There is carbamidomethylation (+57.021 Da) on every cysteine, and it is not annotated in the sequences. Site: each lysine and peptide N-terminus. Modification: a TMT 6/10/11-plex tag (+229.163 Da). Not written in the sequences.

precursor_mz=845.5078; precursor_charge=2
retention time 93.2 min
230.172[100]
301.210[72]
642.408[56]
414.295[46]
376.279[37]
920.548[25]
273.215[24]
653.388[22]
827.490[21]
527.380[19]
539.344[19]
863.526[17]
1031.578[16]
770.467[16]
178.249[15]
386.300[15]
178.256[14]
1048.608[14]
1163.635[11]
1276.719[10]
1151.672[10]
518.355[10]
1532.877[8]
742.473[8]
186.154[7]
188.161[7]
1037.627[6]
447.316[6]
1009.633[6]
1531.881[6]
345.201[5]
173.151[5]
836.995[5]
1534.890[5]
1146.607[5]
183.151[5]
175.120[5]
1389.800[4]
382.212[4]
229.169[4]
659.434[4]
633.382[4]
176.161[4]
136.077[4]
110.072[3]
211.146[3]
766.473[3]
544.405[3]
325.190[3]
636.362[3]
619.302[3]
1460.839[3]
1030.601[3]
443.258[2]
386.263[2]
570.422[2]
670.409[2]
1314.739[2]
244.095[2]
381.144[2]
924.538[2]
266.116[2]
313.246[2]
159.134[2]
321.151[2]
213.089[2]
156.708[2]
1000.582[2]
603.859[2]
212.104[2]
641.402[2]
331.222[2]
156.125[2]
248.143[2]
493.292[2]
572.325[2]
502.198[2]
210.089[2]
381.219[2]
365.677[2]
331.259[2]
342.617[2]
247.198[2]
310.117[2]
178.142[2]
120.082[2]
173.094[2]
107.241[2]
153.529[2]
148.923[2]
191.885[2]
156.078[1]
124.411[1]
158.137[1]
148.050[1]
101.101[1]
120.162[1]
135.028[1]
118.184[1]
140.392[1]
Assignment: AILDQGPLNYK, firm, 99%
Protein match: Sulfite reductase, dissimilatory-type beta subunit (Dhaf_0253, B8G0Q2)
Organism: Desulfitobacterium hafniense
Precursor neutral mass: 1689.001 Da
Peak assignments: 376.279 = y1 | 539.344 = y2 | 653.388 = y3 | 766.473 = y4 | 863.526 = y5 | 920.548 = y6 | 1048.608 = y7 | 1163.635 = y8 | 1276.719 = y9 | 1389.800 = y10 | 301.210 = b1 | 414.295 = b2 | 527.380 = b3 | 642.408 = b4 | 770.467 = b5 | 827.490 = b6 | 924.538 = b7 | 1037.627 = b8 | 1151.672 = b9 | 1314.739 = b10 | 636.362 = y3-NH3 | 1031.578 = y7-NH3 | 1146.607 = y8-NH3 | 273.215 = a1 | 386.300 = a2 | 742.473 = a5 | 1009.633 = a8 | 836.995 = precursor-NH3++ | 183.151 = internal-PL-CO | 211.146 = internal-PL | 244.095 = internal-DQ | 325.190 = internal-PLN | 382.212 = internal-GPLN | 136.077 = Imm-Y | 230.172 = whole tag

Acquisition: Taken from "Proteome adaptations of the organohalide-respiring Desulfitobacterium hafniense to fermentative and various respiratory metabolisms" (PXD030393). The sample was obtained from Desulfitobacterium hafniense DCB-2. Sample details: strain: DCB-2; material: cells; extract: OFF-Gel peptide fraction; fraction: 01. Enzyme: trypsin. These are HCD spectra acquired on Orbitrap Fusion Lumos.